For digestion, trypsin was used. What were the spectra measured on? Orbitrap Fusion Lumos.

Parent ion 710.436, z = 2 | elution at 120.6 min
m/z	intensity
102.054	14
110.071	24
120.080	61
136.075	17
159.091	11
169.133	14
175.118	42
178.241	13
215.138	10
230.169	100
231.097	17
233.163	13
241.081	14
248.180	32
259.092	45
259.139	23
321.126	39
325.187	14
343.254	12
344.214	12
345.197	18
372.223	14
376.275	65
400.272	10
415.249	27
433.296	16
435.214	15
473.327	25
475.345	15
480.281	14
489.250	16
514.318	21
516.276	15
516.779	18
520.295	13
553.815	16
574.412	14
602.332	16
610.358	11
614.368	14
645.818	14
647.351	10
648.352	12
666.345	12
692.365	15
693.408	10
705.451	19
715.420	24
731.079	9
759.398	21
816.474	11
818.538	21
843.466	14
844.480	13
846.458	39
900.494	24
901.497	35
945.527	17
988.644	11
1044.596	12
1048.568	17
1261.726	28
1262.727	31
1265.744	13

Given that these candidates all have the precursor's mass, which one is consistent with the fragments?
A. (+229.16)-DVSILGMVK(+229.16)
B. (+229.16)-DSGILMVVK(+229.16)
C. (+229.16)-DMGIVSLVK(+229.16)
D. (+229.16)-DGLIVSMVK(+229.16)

B, sequence (+229.16)-DSGILMVVK(+229.16). The counts of b and y ions that match are 5 for A, 13 for B, 5 for C and 6 for D.

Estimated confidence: 0.99
Fragment assignments:
230.169 cleaved tag
376.275 y1
846.458 b6
715.420 b5
818.538 y5
705.451 y4
345.197 b1
945.527 b7
489.250 b3
602.332 b4
475.345 y2
574.412 y3
1044.596 b8
988.644 y7